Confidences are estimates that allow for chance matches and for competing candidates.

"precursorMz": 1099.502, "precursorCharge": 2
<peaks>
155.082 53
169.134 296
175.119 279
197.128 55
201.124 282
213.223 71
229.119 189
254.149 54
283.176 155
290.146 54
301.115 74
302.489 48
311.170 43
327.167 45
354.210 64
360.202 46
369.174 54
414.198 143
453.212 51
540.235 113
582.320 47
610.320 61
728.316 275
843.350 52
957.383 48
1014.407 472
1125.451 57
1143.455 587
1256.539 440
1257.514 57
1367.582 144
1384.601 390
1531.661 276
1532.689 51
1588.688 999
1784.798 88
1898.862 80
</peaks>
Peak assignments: 175.12 -> y(1), 290.15 -> y(2), 453.21 -> y(3), 540.24 -> y(4), 728.32 -> y(6), 843.35 -> y(7), 957.38 -> y(8), 1014.41 -> y(9), 1143.46 -> y(10), 1256.54 -> y(11), 1384.60 -> y(12), 1531.66 -> y(13), 1588.69 -> y(14), 1784.80 -> y(16), 1898.86 -> y(18), 229.12 -> b(2), 414.20 -> b(5), 610.32 -> b(7), 1125.45 -> y(10)-H2O, 1367.58 -> y(12)-NH3, 201.12 -> a(2), 582.32 -> a(7), 155.08 -> internal GP, 169.13 -> internal PV-CO, 197.13 -> internal PV, 254.15 -> internal GPV, 301.12 -> internal EGN, 311.17 -> internal GGPV
Match: DIAGGPVGFQIEGNDSTSYDR (prob. 99%)
Bonds covered: 16 of 20; Observed mass: 2196.989 Da

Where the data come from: Sample: Microbacterium sp. The sample: strain: HG3. Proteins were digested with trypsin. These spectra were measured on Q Exactive HF.